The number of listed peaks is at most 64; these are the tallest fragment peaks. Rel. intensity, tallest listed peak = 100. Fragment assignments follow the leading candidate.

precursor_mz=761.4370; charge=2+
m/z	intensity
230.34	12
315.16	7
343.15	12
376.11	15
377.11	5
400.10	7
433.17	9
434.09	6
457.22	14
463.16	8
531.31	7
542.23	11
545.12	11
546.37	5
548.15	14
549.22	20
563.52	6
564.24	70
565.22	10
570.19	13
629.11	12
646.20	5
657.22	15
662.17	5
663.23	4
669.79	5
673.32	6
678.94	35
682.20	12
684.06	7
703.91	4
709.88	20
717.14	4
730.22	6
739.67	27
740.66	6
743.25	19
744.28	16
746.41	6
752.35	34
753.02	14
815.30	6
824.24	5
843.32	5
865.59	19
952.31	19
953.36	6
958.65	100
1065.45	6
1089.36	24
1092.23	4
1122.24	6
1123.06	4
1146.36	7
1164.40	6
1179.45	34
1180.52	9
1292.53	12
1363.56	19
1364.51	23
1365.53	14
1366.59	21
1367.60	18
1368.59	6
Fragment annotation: 376.11 = y_1 +K[+229.1629], 463.16 = y_2 +S, 564.24 = y_3 +T, 433.17 = y_5++ +WD, 952.31 = y_6 +S, 1065.45 = y_7 +L, 1179.45 = y_9 +GG, 343.15 = b_1 +[+229.1629]-I, 400.10 = b_2 +G, 457.22 = b_3 +G, 570.19 = b_4 +L, 657.22 = b_5 +S, 843.32 = b_6 +W, 1146.36 = b_9 +DTS, 662.17 = y_4-NH3, 315.16 = a_1, 542.23 = a_4, 815.30 = a_6, 752.35 = prec-H2O++, 377.11 = y_1 isotope, 565.22 = y_3 isotope, 953.36 = y_6 isotope, 1180.52 = y_9 isotope
First choice: [+229.1629]-IGGLSWDTSK[+229.1629], near certain, 99%
Monoisotopic mass: 1520.8604 Da
Error: -0.7 ppm
Matched intensity: 36%
Observed mass: 1520.859 Da

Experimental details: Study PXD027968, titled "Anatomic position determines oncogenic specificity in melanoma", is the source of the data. The sample derives from Homo sapiens. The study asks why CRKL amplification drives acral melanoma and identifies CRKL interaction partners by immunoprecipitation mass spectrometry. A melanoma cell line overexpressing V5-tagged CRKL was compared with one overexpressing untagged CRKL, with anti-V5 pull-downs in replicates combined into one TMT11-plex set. Protein digestion was performed with trypsin. Spectra were acquired by CID fragmentation; the instrument was Orbitrap Fusion Lumos. Expect fragment mass errors of up to 0.5 m/z.